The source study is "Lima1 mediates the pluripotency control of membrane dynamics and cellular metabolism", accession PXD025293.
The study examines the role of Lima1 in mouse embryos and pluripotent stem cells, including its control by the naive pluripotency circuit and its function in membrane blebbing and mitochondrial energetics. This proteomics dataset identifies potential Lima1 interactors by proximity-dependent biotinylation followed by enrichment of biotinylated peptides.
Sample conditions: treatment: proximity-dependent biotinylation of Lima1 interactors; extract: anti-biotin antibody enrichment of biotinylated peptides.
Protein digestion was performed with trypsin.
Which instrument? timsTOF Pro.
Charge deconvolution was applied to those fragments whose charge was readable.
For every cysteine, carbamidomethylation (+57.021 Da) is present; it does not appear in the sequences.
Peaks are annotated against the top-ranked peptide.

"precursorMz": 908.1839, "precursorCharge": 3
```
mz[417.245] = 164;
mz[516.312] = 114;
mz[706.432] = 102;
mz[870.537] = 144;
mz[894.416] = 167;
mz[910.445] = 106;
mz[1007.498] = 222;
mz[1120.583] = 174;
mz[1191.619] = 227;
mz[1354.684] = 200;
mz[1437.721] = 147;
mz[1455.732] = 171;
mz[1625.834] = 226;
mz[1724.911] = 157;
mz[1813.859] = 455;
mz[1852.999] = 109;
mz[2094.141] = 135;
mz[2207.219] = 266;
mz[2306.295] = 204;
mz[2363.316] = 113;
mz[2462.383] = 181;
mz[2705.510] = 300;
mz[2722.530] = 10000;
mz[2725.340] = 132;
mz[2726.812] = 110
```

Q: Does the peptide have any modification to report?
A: Modifications to report: none.

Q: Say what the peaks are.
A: 417.245 y4, 516.312 y5, 870.537 y8, 894.416 b8, 1007.498 b9, 1120.583 b10, 1191.619 b11, 1354.684 b12, 1455.732 b13, 1625.834 b15, 1724.911 b16, 1852.999 b17, 2094.141 b19, 2207.219 b20, 2306.295 b21, 2363.316 b22, 2462.383 b23, 1437.721 b13-H2O, 2722.530 p

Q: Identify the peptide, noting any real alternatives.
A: NGQTREHALLAYTLGVKQLIVGVNK
Estimated probability: 0.99